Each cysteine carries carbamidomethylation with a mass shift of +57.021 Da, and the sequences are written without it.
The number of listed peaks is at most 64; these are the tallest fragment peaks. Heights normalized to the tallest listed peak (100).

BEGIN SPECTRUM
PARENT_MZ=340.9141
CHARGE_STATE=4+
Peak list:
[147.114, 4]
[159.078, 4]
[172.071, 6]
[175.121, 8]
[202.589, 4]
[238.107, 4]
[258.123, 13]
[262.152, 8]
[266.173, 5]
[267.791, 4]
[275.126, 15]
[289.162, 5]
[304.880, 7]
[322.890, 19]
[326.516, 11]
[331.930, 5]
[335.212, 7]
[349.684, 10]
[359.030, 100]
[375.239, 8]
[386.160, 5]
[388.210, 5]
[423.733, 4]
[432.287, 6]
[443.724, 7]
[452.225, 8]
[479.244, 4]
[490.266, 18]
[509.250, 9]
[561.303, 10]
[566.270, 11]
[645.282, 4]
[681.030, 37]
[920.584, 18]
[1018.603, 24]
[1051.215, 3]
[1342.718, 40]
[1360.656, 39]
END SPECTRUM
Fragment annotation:
175.121: y1
202.589: b3++
238.107: b4++
262.152: y2
275.126: b2
349.684: y6++
375.239: y3
386.160: b3-H2O
443.724: y8++
479.244: y9++
490.266: y4
561.303: y5
645.282: b6-H2O
Best hit: HHEASTHADISR
Certainty: 0.99
Other candidates: none
Mods: none; Mass error: -0.5 ppm; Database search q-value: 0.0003; Observed mass: 1359.627 Da; Order not shown by the fragments: S5-T6

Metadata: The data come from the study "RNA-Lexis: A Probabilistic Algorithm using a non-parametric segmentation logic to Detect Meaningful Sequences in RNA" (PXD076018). The sample material stems from Homo sapiens. Protease for the digest: trypsin. Instrument used: Orbitrap Exploris 480. Peaks come from MaxQuant's processed lists, in which most multiply charged fragments are given as 1+.